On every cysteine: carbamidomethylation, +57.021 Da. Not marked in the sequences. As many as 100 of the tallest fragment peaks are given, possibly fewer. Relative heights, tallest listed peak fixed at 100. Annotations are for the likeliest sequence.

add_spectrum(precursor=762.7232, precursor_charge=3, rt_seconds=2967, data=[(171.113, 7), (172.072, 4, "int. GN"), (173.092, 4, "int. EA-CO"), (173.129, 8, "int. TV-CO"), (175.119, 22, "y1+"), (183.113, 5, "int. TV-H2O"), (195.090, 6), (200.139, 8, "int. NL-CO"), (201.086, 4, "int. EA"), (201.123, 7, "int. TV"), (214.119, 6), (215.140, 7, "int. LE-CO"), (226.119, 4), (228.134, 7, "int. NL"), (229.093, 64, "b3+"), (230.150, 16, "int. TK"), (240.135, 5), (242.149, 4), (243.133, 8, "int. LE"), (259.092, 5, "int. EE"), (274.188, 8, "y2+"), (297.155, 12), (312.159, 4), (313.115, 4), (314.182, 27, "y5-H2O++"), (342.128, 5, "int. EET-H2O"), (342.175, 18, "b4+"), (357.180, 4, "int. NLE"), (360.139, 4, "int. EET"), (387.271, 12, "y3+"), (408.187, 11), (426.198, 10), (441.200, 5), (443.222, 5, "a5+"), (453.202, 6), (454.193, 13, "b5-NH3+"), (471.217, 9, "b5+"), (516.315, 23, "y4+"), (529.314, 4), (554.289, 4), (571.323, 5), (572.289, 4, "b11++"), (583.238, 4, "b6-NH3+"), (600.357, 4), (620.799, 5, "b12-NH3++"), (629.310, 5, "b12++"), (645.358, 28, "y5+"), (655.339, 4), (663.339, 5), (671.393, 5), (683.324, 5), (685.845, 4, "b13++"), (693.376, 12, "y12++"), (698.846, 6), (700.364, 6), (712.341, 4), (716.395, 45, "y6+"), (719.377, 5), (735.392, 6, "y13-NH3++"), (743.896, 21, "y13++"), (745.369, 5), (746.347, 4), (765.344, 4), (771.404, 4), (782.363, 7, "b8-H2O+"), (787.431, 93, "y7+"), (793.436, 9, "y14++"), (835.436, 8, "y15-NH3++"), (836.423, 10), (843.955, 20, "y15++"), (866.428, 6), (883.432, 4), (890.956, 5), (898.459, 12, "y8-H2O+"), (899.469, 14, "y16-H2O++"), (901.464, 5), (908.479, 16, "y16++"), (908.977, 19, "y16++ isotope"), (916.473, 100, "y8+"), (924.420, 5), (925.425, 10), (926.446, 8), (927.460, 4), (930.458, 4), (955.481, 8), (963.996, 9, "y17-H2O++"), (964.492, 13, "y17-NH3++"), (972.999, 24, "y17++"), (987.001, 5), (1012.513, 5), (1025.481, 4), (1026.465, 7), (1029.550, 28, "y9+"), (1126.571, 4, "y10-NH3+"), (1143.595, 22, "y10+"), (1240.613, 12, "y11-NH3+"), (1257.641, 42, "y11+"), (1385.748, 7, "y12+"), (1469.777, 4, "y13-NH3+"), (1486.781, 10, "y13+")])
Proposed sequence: GGNLEETVTKNNLEAAEEIVR (very strong, 99%)
Chemical formula: C95H160N28O37 | Precursor mass error: -0.9 ppm | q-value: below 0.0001 | From protein: Ribonuclease E (FRAAL1923, Q0RPG0) | Taxon: Frankia alni | Residues the ladder does not order: G1-N3

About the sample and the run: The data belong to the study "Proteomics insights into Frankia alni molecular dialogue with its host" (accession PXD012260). Organism: Frankia alni ACN14a. Conditions of this sample: strain: ACN14a. The protease here was trypsin. Analysis was carried out on Q Exactive.